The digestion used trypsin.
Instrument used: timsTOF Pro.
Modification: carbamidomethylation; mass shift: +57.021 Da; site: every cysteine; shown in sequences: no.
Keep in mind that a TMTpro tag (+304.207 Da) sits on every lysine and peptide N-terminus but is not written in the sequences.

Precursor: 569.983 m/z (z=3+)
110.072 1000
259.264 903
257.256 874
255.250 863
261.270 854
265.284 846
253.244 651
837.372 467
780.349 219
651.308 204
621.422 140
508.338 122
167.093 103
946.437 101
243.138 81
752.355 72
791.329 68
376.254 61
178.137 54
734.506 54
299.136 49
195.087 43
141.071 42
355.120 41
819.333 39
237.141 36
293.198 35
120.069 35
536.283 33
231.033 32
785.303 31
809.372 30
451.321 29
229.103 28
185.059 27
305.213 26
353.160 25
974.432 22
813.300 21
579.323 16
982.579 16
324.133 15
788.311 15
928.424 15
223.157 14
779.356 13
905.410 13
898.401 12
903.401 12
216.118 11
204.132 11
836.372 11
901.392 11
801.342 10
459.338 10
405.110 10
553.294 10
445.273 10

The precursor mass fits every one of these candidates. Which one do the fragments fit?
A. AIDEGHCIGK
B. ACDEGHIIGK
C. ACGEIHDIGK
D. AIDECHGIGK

It's B: ACDEGHIIGK.

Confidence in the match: 99%
Fragment matches: y1+ = 451.321, y2+ = 508.338, y3+ = 621.422, y4+ = 734.506, b1+ = 376.254, b2+ = 536.283, b3+ = 651.308, b4+ = 780.349, b5+ = 837.372, b6+ = 974.432, a4+ = 752.355, a5+ = 809.372, a6+ = 946.437, int CDE = 405.110, Imm-H = 110.072, whole tag = 305.213